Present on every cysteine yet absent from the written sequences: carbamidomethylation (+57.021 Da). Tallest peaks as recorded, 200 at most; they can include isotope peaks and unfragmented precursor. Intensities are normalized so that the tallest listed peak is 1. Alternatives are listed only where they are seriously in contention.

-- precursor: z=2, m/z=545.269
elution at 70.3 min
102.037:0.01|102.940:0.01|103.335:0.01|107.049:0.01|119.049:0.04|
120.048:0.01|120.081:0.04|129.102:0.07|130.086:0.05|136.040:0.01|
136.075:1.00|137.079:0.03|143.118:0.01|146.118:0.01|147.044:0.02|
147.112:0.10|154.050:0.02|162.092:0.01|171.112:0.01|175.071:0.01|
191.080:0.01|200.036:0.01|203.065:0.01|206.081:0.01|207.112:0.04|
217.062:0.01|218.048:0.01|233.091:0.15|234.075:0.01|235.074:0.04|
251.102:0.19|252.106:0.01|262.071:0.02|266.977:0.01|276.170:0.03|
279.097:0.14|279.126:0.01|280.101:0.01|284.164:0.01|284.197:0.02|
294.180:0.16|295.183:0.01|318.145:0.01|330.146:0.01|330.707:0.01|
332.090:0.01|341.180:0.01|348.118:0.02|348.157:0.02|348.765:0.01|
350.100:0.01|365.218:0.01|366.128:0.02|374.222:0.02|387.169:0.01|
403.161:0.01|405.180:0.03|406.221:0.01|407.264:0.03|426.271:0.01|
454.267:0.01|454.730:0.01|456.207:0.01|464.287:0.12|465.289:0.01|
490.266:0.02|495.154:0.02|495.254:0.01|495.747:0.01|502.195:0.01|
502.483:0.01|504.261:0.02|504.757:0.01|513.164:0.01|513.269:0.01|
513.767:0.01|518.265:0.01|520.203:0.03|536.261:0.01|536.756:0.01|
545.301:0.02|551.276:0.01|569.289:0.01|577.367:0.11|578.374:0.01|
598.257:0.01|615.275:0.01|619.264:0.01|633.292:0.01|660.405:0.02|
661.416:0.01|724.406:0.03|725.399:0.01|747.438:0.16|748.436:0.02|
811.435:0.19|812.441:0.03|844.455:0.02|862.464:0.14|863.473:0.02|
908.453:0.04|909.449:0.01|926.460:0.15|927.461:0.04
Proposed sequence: YDSM(+15.99)LGIFK (0.99)
Calculated mass: 1088.5212 Da | Bond coverage: 8 of 8 | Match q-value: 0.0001 | From protein: Glyceraldehyde-3-phosphate dehydrogenase (AXG93_812s1060, A0A176VZ06) | Residues: 138-146 | Organism: Marchantia polymorpha
Peak assignments:
* 147.112 = y1
* 294.180 = y2
* 407.264 = y3
* 464.287 = y4
* 577.367 = y5
* 724.406 = y6
* 811.435 = y7
* 406.221 = y7(2+)
* 926.460 = y8
* 279.097 = b2
* 366.128 = b3
* 513.164 = b4
* 129.102 = y1-H2O
* 130.086 = y1-NH3
* 276.170 = y2-H2O
* 660.405 = y6-CH4SO
* 747.438 = y7-CH4SO
* 374.222 = y7-CH4SO(2+)
* 862.464 = y8-CH4SO
* 908.453 = y8-H2O
* 454.730 = y8-H2O(2+)
* 348.118 = b3-H2O
* 495.154 = b4-H2O
* 251.102 = a2
* 513.269 = prec-CH4SO(2+)
* 536.261 = prec-H2O(2+)
* 143.118 = int. LG-CO
* 171.112 = int. LG
* 175.071 = int. DS-CO
* 203.065 = int. DS
* 217.062 = int. SM(+15.99)-H2O
* 235.074 = int. SM(+15.99)
* 284.197 = int. LGI
* 318.145 = int. M(+15.99)LG
* 330.146 = int. SM(+15.99)L-H2O
* 332.090 = int. DSM(+15.99)-H2O
* 348.157 = int. SM(+15.99)L
* 350.100 = int. DSM(+15.99)
* 405.180 = int. SM(+15.99)LG
* 120.081 = F immonium
* 136.075 = Y immonium
* 137.079 = Y immonium+i
* 252.106 = a2+i
* 280.101 = b2+i
* 295.183 = y2+i
* 465.289 = y4+i
* 513.767 = prec-CH4SO(2+)+i
* 578.374 = y5+i
* 748.436 = y7-CH4SO+i
* 812.441 = y7+i
* 863.473 = y8-CH4SO+i
* 909.449 = y8-H2O+i
* 927.461 = y8+i

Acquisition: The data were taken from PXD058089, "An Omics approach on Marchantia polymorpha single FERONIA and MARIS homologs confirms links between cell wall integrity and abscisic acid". Origin (species): Marchantia polymorpha. Sample details: run type: fraction series; material: thallus with rhizoids; pooled conditions: Tak-1, Tak-2, Mpfer-1, Mpmri-1; extract: strong cation exchange fractionation; fraction: SCX fraction 7. The peptides come from proteins digested with trypsin. Precursors were fragmented using HCD; instrument: Q Exactive Plus.